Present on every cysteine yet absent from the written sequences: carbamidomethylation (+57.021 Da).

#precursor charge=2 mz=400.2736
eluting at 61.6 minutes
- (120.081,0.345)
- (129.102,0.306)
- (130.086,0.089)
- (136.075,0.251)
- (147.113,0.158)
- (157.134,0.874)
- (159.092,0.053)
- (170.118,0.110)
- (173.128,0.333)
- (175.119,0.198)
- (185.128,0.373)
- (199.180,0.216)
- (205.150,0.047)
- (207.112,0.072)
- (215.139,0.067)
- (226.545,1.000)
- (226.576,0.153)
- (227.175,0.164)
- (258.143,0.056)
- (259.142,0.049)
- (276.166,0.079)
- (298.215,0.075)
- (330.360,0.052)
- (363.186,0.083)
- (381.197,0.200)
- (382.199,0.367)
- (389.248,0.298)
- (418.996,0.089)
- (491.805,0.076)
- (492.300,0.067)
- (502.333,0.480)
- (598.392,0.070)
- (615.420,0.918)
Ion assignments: 175.119 y1; 276.166 y2; 389.248 y3; 502.333 y4; 615.420 y5; 185.128 b2; 298.215 b3; 259.142 y2-NH3; 598.392 y5-NH3; 157.134 a2; 199.180 internal-IL-CO; 215.139 internal-LT; 227.175 internal-IL
Best match: AILLLTR - probable
Mods: none | Error: -0.1 ppm

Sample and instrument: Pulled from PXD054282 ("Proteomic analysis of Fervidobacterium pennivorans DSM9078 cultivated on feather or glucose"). Taxonomy: Fervidobacterium pennivorans DSM 9078. Sample details: strain: DSM 9078; genome: CP003260. Protein cleavage by trypsin. The spectra were recorded on Orbitrap Exploris 480.